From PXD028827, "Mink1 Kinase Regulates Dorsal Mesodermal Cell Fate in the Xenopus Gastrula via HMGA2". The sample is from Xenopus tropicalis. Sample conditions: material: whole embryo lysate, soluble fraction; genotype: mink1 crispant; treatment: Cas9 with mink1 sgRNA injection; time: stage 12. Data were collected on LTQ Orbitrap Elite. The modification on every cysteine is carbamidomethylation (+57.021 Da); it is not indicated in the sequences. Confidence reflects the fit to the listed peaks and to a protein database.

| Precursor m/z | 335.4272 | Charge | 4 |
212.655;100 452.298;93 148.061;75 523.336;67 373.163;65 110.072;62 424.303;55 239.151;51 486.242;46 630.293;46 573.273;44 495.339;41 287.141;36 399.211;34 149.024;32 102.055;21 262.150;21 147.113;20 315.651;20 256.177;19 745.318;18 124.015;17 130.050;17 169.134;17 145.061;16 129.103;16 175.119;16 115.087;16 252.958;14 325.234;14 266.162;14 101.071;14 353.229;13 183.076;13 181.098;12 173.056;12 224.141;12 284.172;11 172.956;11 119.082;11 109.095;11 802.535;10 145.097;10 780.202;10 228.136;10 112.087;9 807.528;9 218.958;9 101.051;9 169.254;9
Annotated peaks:
175.12	y1
262.15	y2
399.21	y3
486.24	y4
573.27	y5
287.14	y5(2+)
630.29	y6
315.65	y6(2+)
745.32	y7
373.16	y7(2+)
256.18	b2
353.23	b3
452.30	b4
523.34	b5
239.15	b2-NH3
325.23	a3
424.30	a4
495.34	a5
145.06	int GS
173.06	int N[+0.9840]G
110.07	immonium H
112.09	immonium R-NH3
First choice: VRPVAAN[+0.9840]GSSHSR, 0.99
Molecular formula: C54H91N21O19; Calculated mass: 1337.6800 Da; Error: -0.2 ppm; Matched intensity: 60%; Backbone bonds with an ion: 11 of 12; Precursor neutral mass: 1337.680 Da